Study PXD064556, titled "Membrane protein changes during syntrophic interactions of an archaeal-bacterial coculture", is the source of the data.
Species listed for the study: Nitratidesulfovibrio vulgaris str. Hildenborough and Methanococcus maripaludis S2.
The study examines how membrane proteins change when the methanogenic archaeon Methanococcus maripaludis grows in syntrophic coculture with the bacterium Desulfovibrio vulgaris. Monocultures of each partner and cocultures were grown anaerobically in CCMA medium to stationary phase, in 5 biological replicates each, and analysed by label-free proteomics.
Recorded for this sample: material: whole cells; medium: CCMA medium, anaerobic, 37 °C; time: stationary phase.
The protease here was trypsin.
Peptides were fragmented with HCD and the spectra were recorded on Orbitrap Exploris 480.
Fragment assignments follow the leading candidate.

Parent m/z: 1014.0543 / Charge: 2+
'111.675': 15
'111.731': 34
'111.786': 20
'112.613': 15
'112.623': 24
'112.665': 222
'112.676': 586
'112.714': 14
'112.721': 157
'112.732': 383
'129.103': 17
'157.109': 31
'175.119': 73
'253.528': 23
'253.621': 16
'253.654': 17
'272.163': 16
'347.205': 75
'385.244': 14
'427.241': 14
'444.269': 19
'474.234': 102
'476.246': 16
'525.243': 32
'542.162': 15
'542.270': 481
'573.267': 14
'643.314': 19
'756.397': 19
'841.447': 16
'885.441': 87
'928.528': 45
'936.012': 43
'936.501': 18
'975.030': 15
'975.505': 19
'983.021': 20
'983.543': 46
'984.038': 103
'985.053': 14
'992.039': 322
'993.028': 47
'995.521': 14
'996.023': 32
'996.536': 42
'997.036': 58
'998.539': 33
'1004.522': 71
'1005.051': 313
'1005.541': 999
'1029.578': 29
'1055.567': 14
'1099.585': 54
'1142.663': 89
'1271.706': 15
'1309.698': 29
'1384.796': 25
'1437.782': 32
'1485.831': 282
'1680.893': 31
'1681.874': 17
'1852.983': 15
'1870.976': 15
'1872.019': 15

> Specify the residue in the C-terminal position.
Residue: arginine (R).

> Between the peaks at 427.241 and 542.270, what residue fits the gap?
A residue mass of 115.027, that of aspartate (D), matches the observed gap of 115.029.

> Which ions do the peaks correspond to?
157.109 y1-H2O+, 175.119 y1+, 347.205 y3+, 427.241 b4+, 476.246 y4+, 525.243 b5-NH3+, 542.270 b5+, 573.267 y5-NH3+, 643.314 b6+, 756.397 b7+, 841.447 y15-H2O++, 885.441 b8+, 928.528 y8+, 936.012 y17++, 998.539 b9+, 1005.051 p-H2O++, 1005.541 p-NH3++, 1029.578 y9+, 1099.585 b10+, 1142.663 y10+, 1271.706 y11+, 1309.698 b12+, 1384.796 y12+, 1437.782 b13+, 1485.831 y13+, 1680.893 b15+, 1852.983 b17+, 1870.976 y17+

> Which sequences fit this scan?
RGNVDTIELTPIKNEATR (confident)